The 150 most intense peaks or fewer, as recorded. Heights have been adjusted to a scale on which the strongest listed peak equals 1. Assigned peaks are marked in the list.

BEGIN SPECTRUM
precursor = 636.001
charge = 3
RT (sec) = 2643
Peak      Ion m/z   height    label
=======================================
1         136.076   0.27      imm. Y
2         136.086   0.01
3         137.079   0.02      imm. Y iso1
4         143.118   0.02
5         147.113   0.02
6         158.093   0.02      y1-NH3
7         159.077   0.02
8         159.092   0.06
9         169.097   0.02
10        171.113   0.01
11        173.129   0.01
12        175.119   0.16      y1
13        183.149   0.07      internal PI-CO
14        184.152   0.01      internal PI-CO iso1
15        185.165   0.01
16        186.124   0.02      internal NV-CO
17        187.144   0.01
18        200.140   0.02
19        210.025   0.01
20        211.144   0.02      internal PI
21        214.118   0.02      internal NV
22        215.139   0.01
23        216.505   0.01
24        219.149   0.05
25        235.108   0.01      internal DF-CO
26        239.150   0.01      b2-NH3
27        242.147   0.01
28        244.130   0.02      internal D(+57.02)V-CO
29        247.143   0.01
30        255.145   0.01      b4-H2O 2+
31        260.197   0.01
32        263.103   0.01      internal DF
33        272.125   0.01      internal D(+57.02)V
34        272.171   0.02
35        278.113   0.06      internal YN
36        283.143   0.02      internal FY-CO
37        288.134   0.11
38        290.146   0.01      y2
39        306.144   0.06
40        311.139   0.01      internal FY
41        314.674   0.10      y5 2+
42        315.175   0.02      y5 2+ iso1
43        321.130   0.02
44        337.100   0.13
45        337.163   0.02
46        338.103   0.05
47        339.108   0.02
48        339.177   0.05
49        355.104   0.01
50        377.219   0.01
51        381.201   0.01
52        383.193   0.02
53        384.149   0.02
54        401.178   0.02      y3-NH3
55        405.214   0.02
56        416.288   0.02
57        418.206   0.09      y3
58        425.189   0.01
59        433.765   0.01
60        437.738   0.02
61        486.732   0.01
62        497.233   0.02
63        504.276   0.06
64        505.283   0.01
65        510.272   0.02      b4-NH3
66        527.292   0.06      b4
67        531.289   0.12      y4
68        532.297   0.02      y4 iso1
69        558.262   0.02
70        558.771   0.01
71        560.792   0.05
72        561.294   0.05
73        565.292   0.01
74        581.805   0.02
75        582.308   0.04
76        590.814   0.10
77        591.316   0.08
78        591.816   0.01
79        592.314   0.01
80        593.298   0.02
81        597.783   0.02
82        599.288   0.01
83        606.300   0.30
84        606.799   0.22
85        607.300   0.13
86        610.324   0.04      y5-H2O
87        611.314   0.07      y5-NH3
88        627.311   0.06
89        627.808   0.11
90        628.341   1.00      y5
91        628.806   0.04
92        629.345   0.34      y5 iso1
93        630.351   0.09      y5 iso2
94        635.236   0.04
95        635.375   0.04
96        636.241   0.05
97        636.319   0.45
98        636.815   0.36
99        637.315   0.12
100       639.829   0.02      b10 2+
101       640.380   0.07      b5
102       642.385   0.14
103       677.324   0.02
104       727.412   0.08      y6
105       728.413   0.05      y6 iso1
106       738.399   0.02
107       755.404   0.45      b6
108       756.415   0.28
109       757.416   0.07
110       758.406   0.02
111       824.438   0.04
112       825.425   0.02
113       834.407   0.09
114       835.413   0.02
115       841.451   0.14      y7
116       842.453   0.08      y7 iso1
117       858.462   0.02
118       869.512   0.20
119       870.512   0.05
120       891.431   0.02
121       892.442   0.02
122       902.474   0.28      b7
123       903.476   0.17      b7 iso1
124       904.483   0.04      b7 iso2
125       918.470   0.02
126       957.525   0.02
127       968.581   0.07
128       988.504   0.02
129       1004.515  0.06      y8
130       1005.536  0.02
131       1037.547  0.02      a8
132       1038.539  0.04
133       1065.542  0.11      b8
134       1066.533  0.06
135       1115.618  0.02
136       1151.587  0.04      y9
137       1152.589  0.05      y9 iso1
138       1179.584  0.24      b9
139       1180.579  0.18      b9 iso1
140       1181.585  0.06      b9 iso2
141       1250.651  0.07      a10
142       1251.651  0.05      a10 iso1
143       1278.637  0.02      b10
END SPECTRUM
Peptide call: VRD(+57.02)VLDFYNVPIQDR (prob. 0.45); or (+57.02)-VRDVLDFYNVPIQDR (prob. 0.20); or none of these (prob. 0.35)
Neutral mass: 1904.981 Da

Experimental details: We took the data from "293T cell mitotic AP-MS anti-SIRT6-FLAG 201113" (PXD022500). The sample analysed here came from Homo sapiens. Conditions of this sample: strain: HEK293T; material: cells; treatment: paclitaxel (mitotic arrest); time: mitosis; medium: DMEM with 10% fetal bovine serum; extract: anti-FLAG immunoprecipitation, in-gel digest. Cleaved with trypsin. Mass spectrometer Q Exactive HF, fragmentation HCD.